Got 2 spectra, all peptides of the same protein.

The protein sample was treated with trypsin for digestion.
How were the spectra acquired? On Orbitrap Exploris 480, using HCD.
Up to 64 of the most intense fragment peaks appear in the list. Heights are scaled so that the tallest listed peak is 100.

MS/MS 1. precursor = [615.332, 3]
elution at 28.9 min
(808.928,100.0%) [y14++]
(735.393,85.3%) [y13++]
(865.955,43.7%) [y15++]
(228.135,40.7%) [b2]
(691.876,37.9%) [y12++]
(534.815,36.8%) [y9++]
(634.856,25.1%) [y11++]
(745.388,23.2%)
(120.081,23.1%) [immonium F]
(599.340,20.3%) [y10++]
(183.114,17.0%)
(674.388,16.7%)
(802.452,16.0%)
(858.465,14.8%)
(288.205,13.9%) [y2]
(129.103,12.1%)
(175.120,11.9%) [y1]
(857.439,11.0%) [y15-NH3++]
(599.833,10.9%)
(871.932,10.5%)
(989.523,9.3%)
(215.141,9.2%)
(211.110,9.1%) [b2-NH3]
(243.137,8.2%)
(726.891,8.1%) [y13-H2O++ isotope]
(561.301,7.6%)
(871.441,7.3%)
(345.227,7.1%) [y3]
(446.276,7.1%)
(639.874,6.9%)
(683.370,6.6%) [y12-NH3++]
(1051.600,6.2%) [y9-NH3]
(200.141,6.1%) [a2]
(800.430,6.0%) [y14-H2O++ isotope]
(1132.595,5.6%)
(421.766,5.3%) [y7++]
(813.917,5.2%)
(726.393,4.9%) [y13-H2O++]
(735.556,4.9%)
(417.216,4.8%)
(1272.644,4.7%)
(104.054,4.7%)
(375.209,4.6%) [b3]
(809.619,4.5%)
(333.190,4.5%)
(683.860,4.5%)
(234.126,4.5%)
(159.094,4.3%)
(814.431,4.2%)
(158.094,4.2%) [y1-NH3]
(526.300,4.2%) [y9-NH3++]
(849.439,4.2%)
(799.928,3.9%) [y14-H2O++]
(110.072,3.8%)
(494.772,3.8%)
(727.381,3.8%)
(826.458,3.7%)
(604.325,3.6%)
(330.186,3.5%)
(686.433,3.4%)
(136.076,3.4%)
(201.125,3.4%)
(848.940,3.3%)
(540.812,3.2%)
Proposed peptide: LNFSNAEPERIVEGIR
Match probability: 99%
Likely co-fragmented peptide: VGSWQLDLGTR, charge 2, m/z 616.33; its peaks: 333.190: y3, 446.276: y4, 561.301: y5, 674.388: y6, 802.452: y7

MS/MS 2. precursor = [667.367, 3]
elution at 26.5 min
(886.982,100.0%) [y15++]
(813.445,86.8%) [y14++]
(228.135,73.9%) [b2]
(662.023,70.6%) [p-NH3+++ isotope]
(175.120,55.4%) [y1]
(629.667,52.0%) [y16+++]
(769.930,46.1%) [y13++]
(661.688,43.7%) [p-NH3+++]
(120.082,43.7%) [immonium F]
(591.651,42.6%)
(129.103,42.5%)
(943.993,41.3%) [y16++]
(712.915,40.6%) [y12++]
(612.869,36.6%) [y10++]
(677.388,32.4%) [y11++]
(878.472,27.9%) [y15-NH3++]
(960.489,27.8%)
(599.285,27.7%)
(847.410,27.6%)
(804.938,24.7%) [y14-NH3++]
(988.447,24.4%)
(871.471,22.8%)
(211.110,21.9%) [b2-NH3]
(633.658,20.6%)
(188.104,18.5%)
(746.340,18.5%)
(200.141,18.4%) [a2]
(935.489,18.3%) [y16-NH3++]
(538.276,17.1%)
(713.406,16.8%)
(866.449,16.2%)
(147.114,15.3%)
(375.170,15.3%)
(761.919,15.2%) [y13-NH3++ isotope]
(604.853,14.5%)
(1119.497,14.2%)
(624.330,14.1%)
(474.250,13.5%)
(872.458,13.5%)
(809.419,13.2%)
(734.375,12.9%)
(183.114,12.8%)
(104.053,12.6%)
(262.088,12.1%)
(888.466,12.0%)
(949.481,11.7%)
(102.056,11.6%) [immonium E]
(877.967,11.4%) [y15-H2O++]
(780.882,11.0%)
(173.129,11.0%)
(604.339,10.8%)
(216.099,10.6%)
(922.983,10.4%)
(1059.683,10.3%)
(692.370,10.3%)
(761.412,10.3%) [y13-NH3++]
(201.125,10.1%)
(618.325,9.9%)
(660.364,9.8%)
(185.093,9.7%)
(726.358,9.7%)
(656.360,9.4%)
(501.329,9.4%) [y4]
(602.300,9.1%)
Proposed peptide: LNFSNAEPERIVEGIRR
Match probability: 99%
Likely co-fragmented peptide: NTMDFSTPYMK, charge 2, m/z 667.79; its peaks: 147.114: y1, 216.099: b2, 538.276: y4, 726.358: y6, 988.447: y8, 1119.497: y9

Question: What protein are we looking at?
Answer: Aspartate aminotransferase (C3Y92_03610, A0A4P6HHA9, Solidesulfovibrio carbinolicus).

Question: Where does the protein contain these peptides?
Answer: LNFSNAEPERIVEGIR (366-381), LNFSNAEPERIVEGIRR (366-382).

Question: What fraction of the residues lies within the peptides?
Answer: covered=17; length=402 residues; coverage=4%